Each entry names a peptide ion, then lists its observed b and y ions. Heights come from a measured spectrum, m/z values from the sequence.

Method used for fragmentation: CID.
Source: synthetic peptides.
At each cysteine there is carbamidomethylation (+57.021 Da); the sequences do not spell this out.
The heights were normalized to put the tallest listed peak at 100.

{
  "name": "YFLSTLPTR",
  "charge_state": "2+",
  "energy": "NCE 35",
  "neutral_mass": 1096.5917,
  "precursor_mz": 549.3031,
  "ms2": {"934.536": [2, "y8"], "923.487": [4, "b8"], "822.440": [3, "b7"], "787.467": [100, "y7"], "725.387": [21, "b6"], "674.383": [70, "y6"], "612.303": [8, "b5"], "587.351": [27, "y5"], "511.255": [15, "b4"], "486.303": [25, "y4"], "467.771": [3, "y8++"], "424.223": [29, "b3"], "394.237": [2, "y7++"], "373.219": [45, "y3"], "311.139": [64, "b2"], "276.167": [2, "y2"], "243.655": [2, "y4++"], "175.119": [4, "y1"]}
}

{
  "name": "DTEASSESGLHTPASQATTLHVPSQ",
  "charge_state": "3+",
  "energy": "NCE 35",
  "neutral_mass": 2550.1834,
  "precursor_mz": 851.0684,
  "ms2": {"1215.512": [5, "b12"], "1203.064": [32, "b24++"], "1168.596": [16, "y11"], "1168.062": [11, "y23++"], "1159.548": [21, "b23++"], "1114.465": [11, "b11"], "1111.022": [100, "b22++"], "1103.540": [32, "y22++"], "1081.564": [11, "y10"], "1068.022": [26, "y21++"], "1061.488": [37, "b21++"], "1024.506": [16, "y20++"], "992.958": [32, "b20++"], "980.990": [11, "y19++"], "977.406": [11, "b10"], "953.505": [26, "y9"], "936.416": [11, "b19++"], "916.469": [26, "y18++"], "885.892": [11, "b18++"], "882.468": [26, "y8"], "872.952": [16, "y17++"], "864.322": [5, "b9"], "835.369": [63, "b17++"], "807.300": [42, "b8"], "799.850": [21, "b16++"], "787.900": [42, "y15++"], "781.420": [37, "y7"], "735.821": [26, "b15++"], "720.268": [16, "b7"], "719.370": [21, "y14++"], "692.305": [16, "b14++"], "680.373": [11, "y6"], "668.846": [5, "y13++"], "656.786": [11, "b13++"], "608.260": [11, "b12++"], "591.226": [5, "b6"], "584.801": [11, "y11++"], "567.289": [16, "y5"], "557.736": [11, "b11++"], "504.194": [5, "b5"], "430.230": [11, "y4"], "417.162": [5, "b4"], "346.124": [5, "b3"], "331.161": [16, "y3"]}
}

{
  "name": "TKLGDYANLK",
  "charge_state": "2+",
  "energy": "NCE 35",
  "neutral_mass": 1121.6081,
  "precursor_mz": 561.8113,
  "ms2": {"976.510": [5, "b9"], "893.473": [100, "y8"], "863.426": [3, "b8"], "780.389": [60, "y7"], "749.383": [3, "b7"], "723.367": [8, "y6"], "678.346": [2, "b6"], "608.340": [25, "y5"], "515.282": [21, "b5"], "511.287": [16, "y9++"], "488.759": [1, "b9++"], "447.240": [2, "y8++"], "445.277": [9, "y4"], "432.217": [7, "b8++"], "400.255": [4, "b4"], "390.698": [1, "y7++"], "375.195": [2, "b7++"], "374.240": [5, "y3"], "343.234": [20, "b3"], "339.676": [2, "b6++"], "260.197": [2, "y2"], "230.150": [28, "b2"]}
}

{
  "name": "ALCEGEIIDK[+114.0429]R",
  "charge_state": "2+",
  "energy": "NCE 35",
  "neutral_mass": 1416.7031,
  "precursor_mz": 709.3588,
  "ms2": {"1243.599": [6, "b10"], "1233.589": [9, "y9"], "1073.559": [31, "y8"], "1001.461": [31, "b9"], "944.516": [59, "y7"], "887.495": [25, "y6"], "886.434": [21, "b8"], "773.350": [32, "b7"], "758.452": [56, "y5"], "673.840": [9, "y10++"], "660.266": [22, "b6"], "645.368": [81, "y4"], "622.303": [2, "b10++"], "617.298": [93, "y9++"], "537.283": [7, "y8++"], "532.284": [64, "y3"], "531.223": [5, "b5"], "474.202": [9, "b4"], "417.257": [100, "y2"], "345.159": [14, "b3"]}
}

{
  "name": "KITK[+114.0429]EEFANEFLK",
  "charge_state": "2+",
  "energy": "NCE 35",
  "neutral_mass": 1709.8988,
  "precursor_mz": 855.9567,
  "ms2": {"1582.811": [11, "y12"], "1564.801": [22, "b12"], "1469.727": [43, "y11"], "1451.717": [27, "b11"], "1368.679": [21, "y10"], "1304.648": [28, "b10"], "1175.605": [17, "b9"], "1126.542": [96, "y9"], "1061.563": [29, "b8"], "997.499": [62, "y8"], "990.525": [29, "b7"], "868.456": [44, "y7"], "843.457": [21, "b6"], "791.909": [50, "y12++"], "782.904": [44, "b12++"], "735.367": [100, "y11++"], "726.362": [46, "b11++"], "721.388": [47, "y6"], "714.414": [32, "b5"], "684.843": [24, "y10++"], "652.828": [22, "b10++"], "650.351": [36, "y5"], "588.306": [3, "b9++"], "585.372": [23, "b4"], "536.308": [18, "y4"], "531.285": [5, "b8++"], "499.253": [1, "y8++"], "495.766": [1, "b7++"], "422.232": [1, "b6++"], "407.265": [32, "y3"], "343.234": [8, "b3"], "260.197": [7, "y2"], "242.186": [3, "b2"]}
}

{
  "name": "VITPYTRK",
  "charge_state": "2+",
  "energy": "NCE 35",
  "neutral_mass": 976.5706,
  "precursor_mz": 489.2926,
  "ms2": {"831.472": [2, "b7"], "765.425": [45, "y6"], "664.378": [75, "y5"], "574.324": [2, "b5"], "567.325": [5, "y4"], "439.758": [7, "y7++"], "416.240": [1, "b7++"], "404.262": [3, "y3"], "383.216": [100, "y6++"], "332.692": [13, "y5++"], "314.207": [18, "b3"], "284.166": [3, "y4++"], "213.160": [20, "b2"]}
}

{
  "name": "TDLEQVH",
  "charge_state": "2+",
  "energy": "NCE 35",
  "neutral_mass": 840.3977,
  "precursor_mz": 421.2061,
  "ms2": {"740.357": [4, "y6"], "686.336": [6, "b6"], "625.330": [100, "y5"], "587.267": [3, "b5"], "512.246": [42, "y4"], "459.209": [8, "b4"], "383.204": [19, "y3"], "330.166": [17, "b3"], "313.169": [13, "y5++"], "255.145": [5, "y2"], "217.082": [58, "b2"], "156.077": [5, "y1"]}
}

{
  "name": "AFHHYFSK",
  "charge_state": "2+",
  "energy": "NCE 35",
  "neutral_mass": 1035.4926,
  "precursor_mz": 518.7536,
  "ms2": {"890.394": [11, "b7"], "818.394": [16, "y6"], "803.362": [18, "b6"], "681.336": [44, "y5"], "656.294": [8, "b5"], "544.277": [19, "y4"], "493.231": [14, "b4"], "483.235": [19, "y7++"], "445.701": [5, "b7++"], "409.701": [100, "y6++"], "402.185": [2, "b6++"], "381.213": [12, "y3"], "356.172": [25, "b3"], "341.171": [2, "y5++"], "234.145": [9, "y2"], "219.113": [3, "b2"]}
}

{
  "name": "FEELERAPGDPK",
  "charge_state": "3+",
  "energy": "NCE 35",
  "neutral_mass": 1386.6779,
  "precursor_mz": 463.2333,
  "ms2": {"875.426": [10, "b7"], "869.448": [6, "y8"], "804.389": [2, "b6"], "740.405": [2, "y7"], "648.288": [6, "b5"], "621.293": [5, "b11++"], "572.767": [100, "b10++"], "556.291": [39, "y10++"], "519.245": [5, "b4"], "513.267": [3, "y5"], "491.769": [5, "y9++"], "486.743": [1, "b8++"], "438.217": [5, "b7++"], "435.227": [3, "y8++"], "406.161": [6, "b3"], "402.698": [1, "b6++"], "370.706": [2, "y7++"], "277.118": [16, "b2"], "257.137": [2, "y5++"], "244.166": [70, "y2"], "147.113": [2, "y1"]}
}